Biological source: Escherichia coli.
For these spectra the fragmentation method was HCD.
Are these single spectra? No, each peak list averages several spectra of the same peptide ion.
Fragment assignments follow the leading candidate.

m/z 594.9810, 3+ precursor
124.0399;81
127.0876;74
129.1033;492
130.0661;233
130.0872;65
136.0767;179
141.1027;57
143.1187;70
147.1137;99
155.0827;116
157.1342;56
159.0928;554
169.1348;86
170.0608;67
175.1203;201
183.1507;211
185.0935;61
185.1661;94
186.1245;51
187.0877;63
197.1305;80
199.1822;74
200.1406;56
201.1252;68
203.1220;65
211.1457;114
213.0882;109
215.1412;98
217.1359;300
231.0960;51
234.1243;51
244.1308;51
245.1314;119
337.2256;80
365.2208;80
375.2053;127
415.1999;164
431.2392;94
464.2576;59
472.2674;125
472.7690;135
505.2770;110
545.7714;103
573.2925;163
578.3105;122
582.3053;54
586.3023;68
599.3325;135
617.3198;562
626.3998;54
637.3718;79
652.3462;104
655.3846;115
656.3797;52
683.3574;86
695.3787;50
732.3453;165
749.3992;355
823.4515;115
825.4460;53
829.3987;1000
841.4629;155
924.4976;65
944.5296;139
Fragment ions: 175.1203 is y1, 431.2392 is y4, 617.3198 is y5, 732.3453 is y6, 829.3987 is y7, 415.1999 is y7++, 655.3846 is b6, 841.4629 is b7, 637.3718 is b6-H2O, 823.4515 is b7-H2O, 215.1412 is a2, 159.0928 is immonium W, 656.3797 is b6 isotope
Likeliest peptide: EIKGVQWIPDWGQAR, very strong
PTMs: none
Monoisotopic mass: 1781.9213 Da
Share of listed intensity explained: 38%
From protein: Isoleucine--tRNA ligase (ileS, P00956)
Location: 437-451
Organism: Escherichia coli
Order not shown by the fragments: E1-Q6, G12-A14